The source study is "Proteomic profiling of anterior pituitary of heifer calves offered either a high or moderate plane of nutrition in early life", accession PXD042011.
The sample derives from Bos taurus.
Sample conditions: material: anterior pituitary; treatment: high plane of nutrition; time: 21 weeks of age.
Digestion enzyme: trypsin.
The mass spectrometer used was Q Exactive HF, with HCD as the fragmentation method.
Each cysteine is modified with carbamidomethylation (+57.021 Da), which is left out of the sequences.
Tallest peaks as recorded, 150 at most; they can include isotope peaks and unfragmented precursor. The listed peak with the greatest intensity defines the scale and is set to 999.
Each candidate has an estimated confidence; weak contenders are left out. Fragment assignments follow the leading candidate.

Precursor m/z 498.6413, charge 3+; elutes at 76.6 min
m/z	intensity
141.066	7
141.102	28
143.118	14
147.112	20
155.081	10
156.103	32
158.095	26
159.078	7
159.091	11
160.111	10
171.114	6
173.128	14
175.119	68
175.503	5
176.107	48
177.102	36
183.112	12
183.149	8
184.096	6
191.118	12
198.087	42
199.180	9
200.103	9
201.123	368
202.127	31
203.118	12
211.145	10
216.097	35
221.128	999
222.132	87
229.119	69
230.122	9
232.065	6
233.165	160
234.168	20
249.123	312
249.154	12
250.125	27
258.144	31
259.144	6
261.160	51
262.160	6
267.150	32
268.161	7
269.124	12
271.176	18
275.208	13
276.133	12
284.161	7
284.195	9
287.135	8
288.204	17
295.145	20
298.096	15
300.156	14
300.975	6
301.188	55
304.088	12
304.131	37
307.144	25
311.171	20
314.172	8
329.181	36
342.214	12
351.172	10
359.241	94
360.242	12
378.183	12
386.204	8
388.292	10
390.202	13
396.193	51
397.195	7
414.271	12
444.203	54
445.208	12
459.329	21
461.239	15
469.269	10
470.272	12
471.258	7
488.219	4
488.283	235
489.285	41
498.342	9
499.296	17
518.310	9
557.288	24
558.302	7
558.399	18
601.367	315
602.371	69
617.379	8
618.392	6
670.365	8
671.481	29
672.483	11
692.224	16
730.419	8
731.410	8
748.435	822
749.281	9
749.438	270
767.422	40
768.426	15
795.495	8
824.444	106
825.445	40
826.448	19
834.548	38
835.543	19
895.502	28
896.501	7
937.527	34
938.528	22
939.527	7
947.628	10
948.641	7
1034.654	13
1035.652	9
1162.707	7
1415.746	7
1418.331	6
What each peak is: 147.112 [y1] | 275.208 [y2] | 388.292 [y3] | 459.329 [y4] | 558.399 [y5] | 671.481 [y6] | 834.548 [y7] | 947.628 [y8] | 1034.654 [y9] | 617.379 [y12 2+] | 261.160 [b2] | 233.165 [a2] | 234.168 [a2 isotope] | 262.160 [b2 isotope] | 672.483 [y6 isotope] | 1035.652 [y9 isotope]
Proposed peptide: LFAGASLYLVALKK [90%]
Elemental formula: C73H120N16O17
Precursor mass error: +0.2 ppm
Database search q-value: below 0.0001
Species: Bos taurus
Residues the ladder does not order: L1-F2, A3-A5
Probable second peptide in the scan: TFFLEALR/2 at m/z 498.78, with 175.119 [y1] | 249.123 [b2] | 288.204 [y2] | 359.241 [y3] | 396.193 [b3] | 488.283 [y4] | 601.367 [y5] | 748.435 [y6] | 895.502 [y7]